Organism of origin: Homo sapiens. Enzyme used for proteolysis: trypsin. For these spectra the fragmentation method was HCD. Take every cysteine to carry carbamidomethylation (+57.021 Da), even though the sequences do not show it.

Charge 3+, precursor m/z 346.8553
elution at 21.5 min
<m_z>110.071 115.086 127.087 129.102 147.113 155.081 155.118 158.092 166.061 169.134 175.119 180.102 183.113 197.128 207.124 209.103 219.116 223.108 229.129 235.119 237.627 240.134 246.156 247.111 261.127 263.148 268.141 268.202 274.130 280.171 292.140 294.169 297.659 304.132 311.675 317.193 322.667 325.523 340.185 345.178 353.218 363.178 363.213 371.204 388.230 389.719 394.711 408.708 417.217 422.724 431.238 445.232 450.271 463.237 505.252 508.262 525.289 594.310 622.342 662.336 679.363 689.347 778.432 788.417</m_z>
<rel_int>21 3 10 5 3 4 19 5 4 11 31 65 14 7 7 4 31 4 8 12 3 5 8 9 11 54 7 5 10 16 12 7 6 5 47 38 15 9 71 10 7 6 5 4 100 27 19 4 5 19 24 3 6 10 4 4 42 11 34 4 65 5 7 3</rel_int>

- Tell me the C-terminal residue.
  It is arginine (R).

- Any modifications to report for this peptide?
  Yes, the peptide is modified: oxidation on M2.

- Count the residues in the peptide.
  Length: 10 residues.

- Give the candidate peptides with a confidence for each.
  LM(ox)VGPHAAAR
Confidence: almost certain

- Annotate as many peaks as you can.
  m/z 175.12: y(1)
m/z 246.16: y(2)
m/z 317.19: y(3)
m/z 388.23: y(4)
m/z 525.29: y(5)
m/z 263.15: y(5)^2
m/z 622.34: y(6)
m/z 311.68: y(6)^2
m/z 679.36: y(7)
m/z 340.19: y(7)^2
m/z 778.43: y(8)
m/z 389.72: y(8)^2
m/z 463.24: y(9)^2
m/z 261.13: b(2)
m/z 417.22: b(4)
m/z 158.09: y(1)-NH3
m/z 229.13: y(2)-NH3
m/z 371.20: y(4)-NH3
m/z 508.26: y(5)-NH3
m/z 662.34: y(7)-NH3
m/z 431.24: y(9)-CH4SO^2
m/z 197.13: b(2)-CH4SO
m/z 353.22: b(4)-CH4SO
m/z 450.27: b(5)-CH4SO
m/z 325.52: precursor-CH4SO^3
m/z 127.09: internal GP-CO
m/z 155.08: internal GP
m/z 207.12: internal PH-CO
m/z 209.10: internal HA
m/z 219.12: internal M(ox)V-CO
m/z 235.12: internal PH
m/z 247.11: internal M(ox)V
m/z 292.14: internal GPH
m/z 304.13: internal M(ox)VG
m/z 363.18: internal GPHA
m/z 110.07: imm. H

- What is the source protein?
  Cancer/testis antigen 47A (CT47A1, Q5JQC4), residues 150 to 159.